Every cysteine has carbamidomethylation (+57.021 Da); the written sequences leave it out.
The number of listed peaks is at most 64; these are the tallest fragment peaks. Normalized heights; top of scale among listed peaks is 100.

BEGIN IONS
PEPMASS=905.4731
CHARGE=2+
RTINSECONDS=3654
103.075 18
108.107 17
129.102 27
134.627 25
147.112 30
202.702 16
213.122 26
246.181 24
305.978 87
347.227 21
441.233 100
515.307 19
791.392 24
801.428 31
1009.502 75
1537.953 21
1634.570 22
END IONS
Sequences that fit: {"(+26)-VSLDVNHFAPDELTVK": "40%", "something else": "60%"}
Interpreted peaks: y1-H2O = 129.10 | y1 = 147.11 | b2 = 213.12 | y2 = 246.18 | y3 = 347.23 | b4 = 441.23 | b7 = 791.39 | y7 = 801.43 | b9 = 1009.50

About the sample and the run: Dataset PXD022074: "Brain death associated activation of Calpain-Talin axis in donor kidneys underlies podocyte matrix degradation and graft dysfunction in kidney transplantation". Taxon: Homo sapiens. Experimental condition: run type: fraction series; material: kidney cortex biopsy, pooled; fraction: gel slice 19. For digestion, trypsin was used. Measurements were performed with Q Exactive HF as the instrument.